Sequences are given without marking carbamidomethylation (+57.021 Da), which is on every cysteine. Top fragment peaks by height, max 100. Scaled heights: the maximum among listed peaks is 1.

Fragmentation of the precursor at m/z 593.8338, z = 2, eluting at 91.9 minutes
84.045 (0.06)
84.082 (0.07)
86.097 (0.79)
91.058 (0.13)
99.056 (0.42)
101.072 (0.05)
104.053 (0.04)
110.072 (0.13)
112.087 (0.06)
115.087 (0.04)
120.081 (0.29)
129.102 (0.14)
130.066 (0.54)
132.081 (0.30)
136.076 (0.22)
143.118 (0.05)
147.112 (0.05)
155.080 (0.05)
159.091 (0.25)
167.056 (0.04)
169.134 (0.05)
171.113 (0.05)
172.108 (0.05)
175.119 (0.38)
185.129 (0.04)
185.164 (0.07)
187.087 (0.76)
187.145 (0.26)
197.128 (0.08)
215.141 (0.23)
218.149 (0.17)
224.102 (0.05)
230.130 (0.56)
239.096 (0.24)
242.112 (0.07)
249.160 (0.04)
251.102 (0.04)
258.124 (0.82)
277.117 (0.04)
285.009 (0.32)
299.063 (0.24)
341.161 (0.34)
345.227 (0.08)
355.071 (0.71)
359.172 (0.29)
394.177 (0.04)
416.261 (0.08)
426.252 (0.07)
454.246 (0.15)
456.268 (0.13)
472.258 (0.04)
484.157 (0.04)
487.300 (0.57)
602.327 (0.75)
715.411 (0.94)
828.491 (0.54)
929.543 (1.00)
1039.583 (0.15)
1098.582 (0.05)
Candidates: {"AWTLIDAAGLR": "secure"}
Modified residues: none
Molecular formula: C54H87N15O15
Explained intensity: 59%
Bond coverage: 8 of 10
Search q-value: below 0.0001
Protein's organism: Paracoccus denitrificans
Observed mass: 1185.653 Da
Peaks accounted for:
  175.119 y1
  345.227 y3
  416.261 y4
  487.300 y5
  602.327 y6
  715.411 y7
  828.491 y8
  929.543 y9
  258.124 b2
  359.172 b3
  472.258 b4
  456.268 y9-H2O++
  341.161 b3-H2O
  454.246 b4-H2O
  230.130 a2
  143.118 int GL-CO
  171.113 int GL
  187.145 int TL-CO
  197.128 int TL-H2O
  215.141 int TL
  86.097 L/I immonium
  112.087 R-NH3 immonium
  159.091 W immonium

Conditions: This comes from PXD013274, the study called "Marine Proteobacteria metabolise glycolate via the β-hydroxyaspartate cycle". In terms of species, the sample is from Paracoccus denitrificans PD1222. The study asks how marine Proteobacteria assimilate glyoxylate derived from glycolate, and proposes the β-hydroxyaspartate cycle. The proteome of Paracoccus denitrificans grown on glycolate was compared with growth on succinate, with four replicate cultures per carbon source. Mid-exponential cells in minimal medium with succinate or glycolate; SDS lysis with heat and sonication, TCEP reduction, iodoacetamide alkylation, SP3 cleanup, trypsin digestion, C18 desalting; LC-MS/MS on Q Exactive. Sample details: strain: PD1222; material: cells; time: mid-exponential phase; extract: SDS lysate, tryptic peptides (SP3). Proteins were proteolysed with trypsin. Spectrometer: Q Exactive.